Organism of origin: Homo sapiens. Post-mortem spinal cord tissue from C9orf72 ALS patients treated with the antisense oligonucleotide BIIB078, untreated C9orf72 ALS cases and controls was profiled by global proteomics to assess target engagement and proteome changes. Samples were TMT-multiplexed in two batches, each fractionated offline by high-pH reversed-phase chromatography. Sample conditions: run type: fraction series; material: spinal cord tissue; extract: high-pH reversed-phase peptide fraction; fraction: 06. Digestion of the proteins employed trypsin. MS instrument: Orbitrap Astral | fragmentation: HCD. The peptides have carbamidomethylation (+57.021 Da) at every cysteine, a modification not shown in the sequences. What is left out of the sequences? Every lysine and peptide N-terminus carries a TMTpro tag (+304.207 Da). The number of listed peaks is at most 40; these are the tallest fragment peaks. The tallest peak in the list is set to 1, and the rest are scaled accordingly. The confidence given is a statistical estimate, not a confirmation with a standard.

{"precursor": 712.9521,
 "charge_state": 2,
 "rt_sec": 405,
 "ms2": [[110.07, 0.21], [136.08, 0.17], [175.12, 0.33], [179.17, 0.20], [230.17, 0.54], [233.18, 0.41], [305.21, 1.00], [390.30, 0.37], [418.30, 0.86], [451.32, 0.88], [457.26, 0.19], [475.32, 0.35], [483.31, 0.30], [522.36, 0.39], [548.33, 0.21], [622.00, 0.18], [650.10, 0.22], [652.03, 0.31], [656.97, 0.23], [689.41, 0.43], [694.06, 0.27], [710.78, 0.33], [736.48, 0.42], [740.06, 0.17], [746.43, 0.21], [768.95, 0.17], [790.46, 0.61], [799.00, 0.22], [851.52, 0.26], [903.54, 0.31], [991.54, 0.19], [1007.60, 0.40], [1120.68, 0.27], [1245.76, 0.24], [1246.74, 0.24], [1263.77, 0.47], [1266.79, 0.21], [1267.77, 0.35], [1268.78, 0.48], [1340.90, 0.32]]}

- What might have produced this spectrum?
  {"LGVDTIAK": "near certain, 99%"}

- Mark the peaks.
  m/z 305.21: whole tag
m/z 390.30: a1+
m/z 418.30: b1+
m/z 451.32: y1+
m/z 475.32: b2+
m/z 522.36: y2+
m/z 689.41: b4+
m/z 736.48: y4+
m/z 790.46: b5+
m/z 851.52: y5+
m/z 903.54: b6+
m/z 1007.60: y7+

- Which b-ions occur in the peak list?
  b1, b2, b4, b5 and b6.

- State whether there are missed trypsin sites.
  There are none.